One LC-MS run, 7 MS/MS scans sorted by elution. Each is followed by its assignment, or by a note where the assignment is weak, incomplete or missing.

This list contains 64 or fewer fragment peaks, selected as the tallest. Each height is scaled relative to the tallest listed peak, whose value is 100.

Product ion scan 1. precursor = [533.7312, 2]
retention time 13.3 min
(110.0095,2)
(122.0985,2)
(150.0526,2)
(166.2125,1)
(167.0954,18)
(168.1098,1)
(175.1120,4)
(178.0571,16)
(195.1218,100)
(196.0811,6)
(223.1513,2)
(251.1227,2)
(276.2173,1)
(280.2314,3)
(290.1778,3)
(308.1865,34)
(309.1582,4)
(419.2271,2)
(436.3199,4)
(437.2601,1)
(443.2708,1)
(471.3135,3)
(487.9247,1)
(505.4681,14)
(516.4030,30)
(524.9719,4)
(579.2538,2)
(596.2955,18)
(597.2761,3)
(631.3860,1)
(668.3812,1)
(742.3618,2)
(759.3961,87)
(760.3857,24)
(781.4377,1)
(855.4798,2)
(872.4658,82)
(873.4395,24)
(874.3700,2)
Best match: GHIYC(cam)C(cam)TR (confidence 0.60)
Assignments: a2 = 167.10

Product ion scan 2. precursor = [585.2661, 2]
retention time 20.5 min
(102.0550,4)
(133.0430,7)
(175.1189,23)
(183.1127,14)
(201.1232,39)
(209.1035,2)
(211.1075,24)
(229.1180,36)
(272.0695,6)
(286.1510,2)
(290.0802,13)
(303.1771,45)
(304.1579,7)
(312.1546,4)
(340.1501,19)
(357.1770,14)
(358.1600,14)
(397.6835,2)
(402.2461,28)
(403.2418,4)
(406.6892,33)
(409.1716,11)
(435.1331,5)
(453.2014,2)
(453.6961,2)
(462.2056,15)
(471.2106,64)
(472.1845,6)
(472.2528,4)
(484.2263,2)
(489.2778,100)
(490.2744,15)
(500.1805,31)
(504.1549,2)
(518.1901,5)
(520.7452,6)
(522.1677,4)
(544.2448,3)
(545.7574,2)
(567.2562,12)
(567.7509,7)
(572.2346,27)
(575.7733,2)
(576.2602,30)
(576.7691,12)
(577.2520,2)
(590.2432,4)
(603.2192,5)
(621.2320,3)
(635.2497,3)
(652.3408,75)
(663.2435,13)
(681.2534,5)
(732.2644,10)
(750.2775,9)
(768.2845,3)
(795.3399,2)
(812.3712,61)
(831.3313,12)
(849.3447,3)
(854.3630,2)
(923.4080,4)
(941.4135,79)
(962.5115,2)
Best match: EVEC(cam)YSVQR (confidence 0.99)
Chemical formula: C48H76N14O18S | Monoisotopic mass: 1168.5183 Da | Error: -0.5 ppm | Cleavages seen: 8 of 8
Assignments: y1 = 175.12, y2 = 303.18, y3 = 402.25, y4 = 489.28, y5 = 652.34, y6 = 812.37, y6²⁺ = 406.69, y7 = 941.41, y7²⁺ = 471.21, y8²⁺ = 520.75, b2 = 229.12, b3 = 358.16, b4 = 518.19, b5 = 681.25, b6 = 768.28, y2-NH3 = 286.15, y4-NH3 = 472.25, y6-NH3 = 795.34, y6-H2O²⁺ = 397.68, y7-H2O = 923.41, y7-H2O²⁺ = 462.21, b2-H2O = 211.11, b3-H2O = 340.15, b4-H2O = 500.18, b5-H2O = 663.24, b6-H2O = 750.28, b7-H2O = 849.34, a1 = 102.06, a2 = 201.12, parent-H2O²⁺ = 576.26, internal EC(cam)-H2O = 272.07, internal EC(cam) = 290.08, Imm-C(cam) = 133.04

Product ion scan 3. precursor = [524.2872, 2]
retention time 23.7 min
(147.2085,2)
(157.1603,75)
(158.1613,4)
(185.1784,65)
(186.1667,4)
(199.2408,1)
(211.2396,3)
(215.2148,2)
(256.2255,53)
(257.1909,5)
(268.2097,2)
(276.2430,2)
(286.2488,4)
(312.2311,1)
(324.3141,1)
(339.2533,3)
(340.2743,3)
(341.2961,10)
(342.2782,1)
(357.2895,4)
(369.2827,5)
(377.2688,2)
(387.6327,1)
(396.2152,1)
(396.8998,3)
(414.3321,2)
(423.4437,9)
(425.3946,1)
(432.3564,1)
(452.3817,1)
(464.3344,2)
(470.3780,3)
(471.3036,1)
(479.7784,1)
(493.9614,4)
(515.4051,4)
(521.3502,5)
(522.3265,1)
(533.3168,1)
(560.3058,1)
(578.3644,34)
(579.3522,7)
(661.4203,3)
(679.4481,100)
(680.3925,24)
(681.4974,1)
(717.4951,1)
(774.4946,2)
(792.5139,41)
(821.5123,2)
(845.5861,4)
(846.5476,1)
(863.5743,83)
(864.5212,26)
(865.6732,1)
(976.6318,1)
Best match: ALAITGGSTEK (confidence 0.60)
Assignments: no ion series assigned

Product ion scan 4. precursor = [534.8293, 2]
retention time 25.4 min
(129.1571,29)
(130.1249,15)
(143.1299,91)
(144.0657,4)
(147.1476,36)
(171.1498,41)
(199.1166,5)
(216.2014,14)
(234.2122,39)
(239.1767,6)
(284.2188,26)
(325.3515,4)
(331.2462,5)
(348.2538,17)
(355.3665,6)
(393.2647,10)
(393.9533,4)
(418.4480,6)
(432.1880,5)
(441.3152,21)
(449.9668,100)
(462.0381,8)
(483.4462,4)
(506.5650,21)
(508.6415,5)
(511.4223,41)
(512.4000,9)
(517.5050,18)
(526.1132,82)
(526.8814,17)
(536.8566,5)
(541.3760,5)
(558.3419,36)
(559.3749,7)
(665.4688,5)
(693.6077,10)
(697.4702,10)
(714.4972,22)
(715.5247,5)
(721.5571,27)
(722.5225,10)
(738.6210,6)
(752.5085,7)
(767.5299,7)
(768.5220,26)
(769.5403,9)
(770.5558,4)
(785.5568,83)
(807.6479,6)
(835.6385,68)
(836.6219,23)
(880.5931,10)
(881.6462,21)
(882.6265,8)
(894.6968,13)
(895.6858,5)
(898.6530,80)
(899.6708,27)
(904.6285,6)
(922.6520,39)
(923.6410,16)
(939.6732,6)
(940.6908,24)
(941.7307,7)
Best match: GLLARPLNSK (confidence 0.60)
Assignments: no ion series assigned

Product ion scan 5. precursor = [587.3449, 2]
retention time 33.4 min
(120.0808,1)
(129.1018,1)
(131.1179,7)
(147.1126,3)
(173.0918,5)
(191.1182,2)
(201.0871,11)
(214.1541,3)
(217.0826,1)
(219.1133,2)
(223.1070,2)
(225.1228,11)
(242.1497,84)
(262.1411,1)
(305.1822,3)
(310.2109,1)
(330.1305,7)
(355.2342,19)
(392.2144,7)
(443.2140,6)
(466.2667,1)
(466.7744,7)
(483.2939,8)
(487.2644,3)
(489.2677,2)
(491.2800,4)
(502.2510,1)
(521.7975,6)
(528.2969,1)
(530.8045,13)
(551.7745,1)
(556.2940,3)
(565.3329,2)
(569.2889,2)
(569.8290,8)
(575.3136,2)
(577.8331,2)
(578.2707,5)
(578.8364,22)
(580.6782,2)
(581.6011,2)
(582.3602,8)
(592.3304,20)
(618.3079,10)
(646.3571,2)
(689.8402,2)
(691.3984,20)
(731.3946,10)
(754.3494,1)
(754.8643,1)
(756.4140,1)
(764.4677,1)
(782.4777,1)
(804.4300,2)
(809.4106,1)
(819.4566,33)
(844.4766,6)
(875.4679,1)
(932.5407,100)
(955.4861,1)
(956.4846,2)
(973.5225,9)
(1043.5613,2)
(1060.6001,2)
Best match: LQLQVTVSSAK (confidence 0.99)
Chemical formula: C51H92N14O17 | Monoisotopic mass: 1172.6765 Da | Error: -1.1 ppm | Cleavages seen: 9 of 10
Assignments: y1 = 147.11, y3 = 305.18, y4 = 392.21, y5 = 491.28, y6 = 592.33, y7 = 691.40, y8 = 819.46, y9 = 932.54, y9²⁺ = 466.77, y10 = 1060.60, y10²⁺ = 530.80, b2 = 242.15, b3 = 355.23, b4 = 483.29, b5 = 582.36, b7 = 782.48, y1-H2O = 129.10, y10-H2O²⁺ = 521.80, b2-NH3 = 225.12, b4-NH3 = 466.27, b5-NH3 = 565.33, b7-H2O = 764.47, a2 = 214.15, parent-NH3²⁺ = 578.84

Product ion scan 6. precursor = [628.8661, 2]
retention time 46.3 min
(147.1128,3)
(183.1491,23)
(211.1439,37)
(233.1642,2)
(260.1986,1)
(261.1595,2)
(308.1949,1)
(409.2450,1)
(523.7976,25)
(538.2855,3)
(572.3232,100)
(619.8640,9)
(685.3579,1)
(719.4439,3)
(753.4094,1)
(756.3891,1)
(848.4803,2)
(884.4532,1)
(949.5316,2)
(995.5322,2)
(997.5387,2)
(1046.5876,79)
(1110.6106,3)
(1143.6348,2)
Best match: LPPTEFAQLIK (confidence 0.99)
Chemical formula: C60H97N13O16 | Monoisotopic mass: 1255.7176 Da | Error: +0.0 ppm | Cleavages seen: 10 of 10
Assignments: y1 = 147.11, y2 = 260.20, y6 = 719.44, y7 = 848.48, y8 = 949.53, y9 = 1046.59, y9²⁺ = 523.80, y10 = 1143.63, y10²⁺ = 572.32, b2 = 211.14, b3 = 308.19, b4 = 409.25, b5 = 538.29, b6 = 685.36, b7 = 756.39, b8 = 884.45, b9 = 997.54, b10 = 1110.61, a2 = 183.15, parent-H2O²⁺ = 619.86

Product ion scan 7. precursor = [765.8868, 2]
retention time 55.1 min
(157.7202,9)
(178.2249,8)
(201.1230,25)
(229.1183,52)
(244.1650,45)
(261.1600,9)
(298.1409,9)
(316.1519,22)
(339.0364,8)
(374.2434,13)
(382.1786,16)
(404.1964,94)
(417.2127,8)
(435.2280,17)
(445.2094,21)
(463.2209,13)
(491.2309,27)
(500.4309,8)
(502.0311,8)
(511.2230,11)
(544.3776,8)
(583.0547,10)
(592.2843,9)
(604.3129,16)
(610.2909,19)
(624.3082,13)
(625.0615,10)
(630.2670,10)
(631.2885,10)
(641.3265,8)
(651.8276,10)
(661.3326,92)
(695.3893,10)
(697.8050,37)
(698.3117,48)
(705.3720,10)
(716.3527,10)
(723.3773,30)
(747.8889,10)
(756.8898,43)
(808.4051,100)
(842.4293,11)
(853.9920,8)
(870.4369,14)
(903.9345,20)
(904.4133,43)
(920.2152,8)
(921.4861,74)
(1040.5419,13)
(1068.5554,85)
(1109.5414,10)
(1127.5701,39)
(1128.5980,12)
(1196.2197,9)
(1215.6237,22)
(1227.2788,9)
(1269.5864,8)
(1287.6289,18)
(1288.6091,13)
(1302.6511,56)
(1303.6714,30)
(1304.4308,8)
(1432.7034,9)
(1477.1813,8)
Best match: VESFFLFGISC(cam)PK (confidence 0.99)
Chemical formula: C73H107N15O19S | Monoisotopic mass: 1529.7588 Da | Error: +0.1 ppm | Cleavages seen: 11 of 12
Assignments: y2 = 244.17, y3 = 404.20, y4 = 491.23, y5 = 604.31, y6 = 661.33, y7 = 808.41, y8 = 921.49, y9 = 1068.56, y10 = 1215.62, y11 = 1302.65, y11²⁺ = 651.83, y12²⁺ = 716.35, b2 = 229.12, b3 = 316.15, b4 = 463.22, b5 = 610.29, b6 = 723.38, b7 = 870.44, b9 = 1040.54, b10 = 1127.57, b11 = 1287.63, b3-H2O = 298.14, b4-H2O = 445.21, b5-H2O = 592.28, b6-H2O = 705.37, b11-H2O = 1269.59, a2 = 201.12, parent-H2O²⁺ = 756.89, internal FL = 261.16, internal SFF = 382.18

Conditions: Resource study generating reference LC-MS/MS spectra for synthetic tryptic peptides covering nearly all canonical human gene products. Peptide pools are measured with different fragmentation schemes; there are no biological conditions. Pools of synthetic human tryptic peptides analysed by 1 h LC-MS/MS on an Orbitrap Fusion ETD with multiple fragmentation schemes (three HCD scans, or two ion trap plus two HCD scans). Experimental condition: run type: standard. Fragmentation was carried out by HCD. Source: synthetic peptides.